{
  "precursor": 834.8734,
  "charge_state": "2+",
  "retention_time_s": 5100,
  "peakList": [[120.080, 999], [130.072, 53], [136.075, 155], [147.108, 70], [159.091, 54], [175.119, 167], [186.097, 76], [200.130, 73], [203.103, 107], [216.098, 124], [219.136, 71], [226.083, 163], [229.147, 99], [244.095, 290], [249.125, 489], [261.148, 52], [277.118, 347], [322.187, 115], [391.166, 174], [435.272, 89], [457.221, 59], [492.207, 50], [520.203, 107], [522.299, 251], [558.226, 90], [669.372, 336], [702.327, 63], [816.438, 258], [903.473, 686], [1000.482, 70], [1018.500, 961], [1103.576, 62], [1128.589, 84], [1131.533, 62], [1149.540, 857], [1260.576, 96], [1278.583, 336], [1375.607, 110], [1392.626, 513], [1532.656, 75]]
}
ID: FENEMDSFFSLFR
Reliability: 0.99
Also possible: n/a
Molecular formula: C77H105N17O23S
Share of listed intensity explained: 86%
Measured neutral mass: 1667.732 Da
Matched peaks: Imm-F 120.080, y8 1018.500, y9 1149.540, y7 903.473, y11 1392.626, a2 249.125, b2 277.118, y5 669.372, y10 1278.583, internal EN 244.095, y6 816.438, y4 522.299, b3 391.166, y1 175.119, internal EN-H2O 226.083, internal EN-CO 216.098, y2 322.187, y11-NH3 1375.607, b4 520.203, y10-H2O 1260.576, y3 435.272, y8-H2O 1000.482, y9-H2O 1131.533, a4 492.207

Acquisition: The digesting enzyme was trypsin.